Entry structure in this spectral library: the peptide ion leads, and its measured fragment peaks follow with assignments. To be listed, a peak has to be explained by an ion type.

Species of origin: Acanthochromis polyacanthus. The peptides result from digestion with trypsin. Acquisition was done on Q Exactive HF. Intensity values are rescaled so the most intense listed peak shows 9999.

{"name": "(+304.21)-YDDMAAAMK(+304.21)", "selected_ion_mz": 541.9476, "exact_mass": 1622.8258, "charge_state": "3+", "mz": [104.053, 136.076, 143.081, 231.062, 305.212, 451.317, 468.273, 582.357, 653.394, 698.327, 724.430, 795.469, 801.371, 829.367, 872.412, 900.409, 971.443], "int": [9999, 339, 1146, 274, 850, 7353, 1182, 3049, 1738, 9428, 1037, 225, 398, 4721, 350, 2842, 1092], "ion": ["immonium M", "immonium Y", "int AA", "int DD", "intact tag", "y1", "b1", "y2", "y3", "b3", "y4", "y5", "a4", "b4", "a5", "b5", "b6"]}
How sure: almost certain

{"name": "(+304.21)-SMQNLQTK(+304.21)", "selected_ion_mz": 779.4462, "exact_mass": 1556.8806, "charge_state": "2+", "mz": [305.210, 392.242, 451.316, 523.284, 552.367, 651.338, 765.382, 878.462, 1006.537], "int": [6750, 6358, 9999, 2189, 3653, 3375, 4945, 3057, 2958], "ion": ["intact tag", "b1", "y1", "b2", "y2", "b3", "b4", "b5", "b6"]}
How sure: almost certain